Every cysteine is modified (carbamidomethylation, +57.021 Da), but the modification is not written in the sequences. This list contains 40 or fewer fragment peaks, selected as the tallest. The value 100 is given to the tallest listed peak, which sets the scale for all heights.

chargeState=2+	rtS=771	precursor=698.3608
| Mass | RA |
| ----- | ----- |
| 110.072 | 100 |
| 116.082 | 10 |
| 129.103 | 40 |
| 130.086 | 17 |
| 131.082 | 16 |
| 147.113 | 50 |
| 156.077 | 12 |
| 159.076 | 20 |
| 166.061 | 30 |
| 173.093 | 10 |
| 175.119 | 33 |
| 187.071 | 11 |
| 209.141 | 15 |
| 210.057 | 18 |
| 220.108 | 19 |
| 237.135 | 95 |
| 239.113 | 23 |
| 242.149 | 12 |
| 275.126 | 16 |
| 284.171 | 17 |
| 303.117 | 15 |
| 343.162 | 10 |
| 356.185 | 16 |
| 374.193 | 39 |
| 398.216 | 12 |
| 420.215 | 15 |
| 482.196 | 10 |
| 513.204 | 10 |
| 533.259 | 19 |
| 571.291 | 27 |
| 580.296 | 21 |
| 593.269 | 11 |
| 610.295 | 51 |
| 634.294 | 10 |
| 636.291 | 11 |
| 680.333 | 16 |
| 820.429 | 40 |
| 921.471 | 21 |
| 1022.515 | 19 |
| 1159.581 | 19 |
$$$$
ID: VHHTTPLPDNHK (0.99)
Mods: none
Molecular formula: C61H94N20O18
Calculated monoisotopic mass: 1394.7055 Da
Mass error: +1.1 ppm
Cleavages seen: 8 of 11
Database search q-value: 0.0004
From protein: Uncharacterized protein T09B9.4 (T09B9.4, Q09350)
Organism: Caenorhabditis elegans
Precursor neutral mass: 1394.707 Da
Order not fixed by the main ion series: V1-H2, P6-L7, P8-D9
Identified fragments: 110.072 -> Imm-H, 129.103 -> y1-H2O, 130.086 -> y1-NH3, 147.113 -> y1, 209.141 -> a2, 237.135 -> b2, 239.113 -> internal-HT, 275.126 -> internal-HH, 284.171 -> y2, 356.185 -> b3-H2O, 374.193 -> b3, 398.216 -> y3, 571.291 -> y10-H2O++, 580.296 -> y10++, 593.269 -> y5-NH3, 610.295 -> y5, 820.429 -> y7, 921.471 -> y8, 1022.515 -> y9, 1159.581 -> y10

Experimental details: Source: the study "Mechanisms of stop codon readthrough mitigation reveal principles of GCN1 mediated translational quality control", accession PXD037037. The study's record names Caenorhabditis elegans and Homo sapiens. The sample was digested using trypsin. The mass spectrometer used was Q Exactive HF, with HCD as the fragmentation method.